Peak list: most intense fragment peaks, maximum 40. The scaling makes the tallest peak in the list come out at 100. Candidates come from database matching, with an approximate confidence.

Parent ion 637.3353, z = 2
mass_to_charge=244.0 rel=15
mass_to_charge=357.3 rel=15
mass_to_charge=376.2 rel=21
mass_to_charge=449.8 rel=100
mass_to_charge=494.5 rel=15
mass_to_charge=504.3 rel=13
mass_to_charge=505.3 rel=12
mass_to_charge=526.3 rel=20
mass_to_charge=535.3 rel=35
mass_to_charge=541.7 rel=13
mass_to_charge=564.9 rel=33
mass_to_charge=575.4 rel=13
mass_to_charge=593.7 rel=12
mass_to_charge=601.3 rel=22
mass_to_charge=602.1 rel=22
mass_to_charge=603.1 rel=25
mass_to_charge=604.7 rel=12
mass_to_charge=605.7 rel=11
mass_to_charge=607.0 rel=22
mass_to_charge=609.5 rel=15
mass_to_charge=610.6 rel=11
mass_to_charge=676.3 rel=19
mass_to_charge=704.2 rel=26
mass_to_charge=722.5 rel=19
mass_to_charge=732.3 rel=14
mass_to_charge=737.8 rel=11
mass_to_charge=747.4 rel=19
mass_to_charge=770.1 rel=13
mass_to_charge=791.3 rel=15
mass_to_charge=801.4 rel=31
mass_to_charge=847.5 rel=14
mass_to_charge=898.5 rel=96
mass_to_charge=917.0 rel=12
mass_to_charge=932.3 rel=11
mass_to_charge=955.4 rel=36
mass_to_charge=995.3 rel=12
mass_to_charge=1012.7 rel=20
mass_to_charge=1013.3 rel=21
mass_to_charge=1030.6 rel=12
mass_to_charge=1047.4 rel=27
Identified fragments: y2 = 244.0 | y3 = 357.3 | y6 = 704.2 | y7 = 801.4 | y8 = 898.5 | y8^2 = 449.8 | y9 = 955.4 | y10^2 = 535.3 | b4 = 376.2 | b10 = 1030.6 | b10-17 = 1013.3
Call: GFNGPPPSYLPK, probability 99%
Molecular formula: C61H88N14O16 | Calculated monoisotopic mass: 1272.6503 Da | Precursor error: +4.5 ppm | Bond coverage: 7 of 11 | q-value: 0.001 | From protein: Serine/threonine protein kinase KIN1 (KIN1, P13185) | Taxon: Saccharomyces cerevisiae | Order not fixed by the main ion series: G1-F2, P7-Y9, P11-K12

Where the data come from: The sample is from Saccharomyces cerevisiae. The study asks whether the yeast Hsp70 chaperone Ssa1 is differentially post-translationally modified after heat shock. Ssa1 from unstressed and heat-shocked (37 °C, 30 min) cells was analysed by LC-MS/MS. Interactomes of acetylation-mimic (4Q) and non-acetylatable (4R) Ssa1 mutants were compared by 18O-labelling quantitative proteomics. Protein digestion was performed with trypsin. MS2 resolution: low (0.5 m/z tolerance).